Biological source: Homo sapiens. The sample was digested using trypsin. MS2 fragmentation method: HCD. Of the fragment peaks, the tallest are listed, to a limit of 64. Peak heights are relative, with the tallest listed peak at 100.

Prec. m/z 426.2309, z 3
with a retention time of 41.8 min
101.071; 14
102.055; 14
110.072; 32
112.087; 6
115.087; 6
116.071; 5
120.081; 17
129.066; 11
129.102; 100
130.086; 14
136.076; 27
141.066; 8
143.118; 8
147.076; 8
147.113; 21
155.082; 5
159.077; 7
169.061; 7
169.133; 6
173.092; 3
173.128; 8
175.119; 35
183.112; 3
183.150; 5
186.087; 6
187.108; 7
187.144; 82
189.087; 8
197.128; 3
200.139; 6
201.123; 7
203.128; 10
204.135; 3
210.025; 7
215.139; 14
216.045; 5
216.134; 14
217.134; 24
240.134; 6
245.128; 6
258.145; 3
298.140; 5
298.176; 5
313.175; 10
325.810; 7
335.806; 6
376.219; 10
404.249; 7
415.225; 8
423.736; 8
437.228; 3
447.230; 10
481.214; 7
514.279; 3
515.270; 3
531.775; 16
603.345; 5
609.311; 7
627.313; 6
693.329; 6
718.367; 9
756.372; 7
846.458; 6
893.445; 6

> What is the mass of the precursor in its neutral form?
1275.671 Da, which is the difference m/z − 1.00728 multiplied by 3.

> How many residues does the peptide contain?
Residue count: 11.

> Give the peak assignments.
147.113,y1 +K
376.219,y3 +TQ
603.345,y5 +NI
718.367,y6 +N[Deamidated]
423.736,y7^2 +K
531.775,y9^2 +SE
215.139,b2 +TL
129.102,y1-H2O
130.086,y1-NH3
258.145,y2-NH3
415.225,y7-NH3^2
197.128,b2-H2O
187.144,a2
101.071,Q immonium
102.055,E immonium

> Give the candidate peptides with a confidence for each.
TLSEKN[Deamidated]NITQK, probability 95%

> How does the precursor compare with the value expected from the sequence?
Calculated m/z: 426.2296; error: +3.0 ppm.

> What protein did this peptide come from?
DNA-dependent protein kinase catalytic subunit (PRKDC, P78527), residues 2825 to 2835.

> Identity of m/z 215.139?
The signal at m/z 215.139 corresponds to b2, namely the first 2 residues (TL), charge 1+.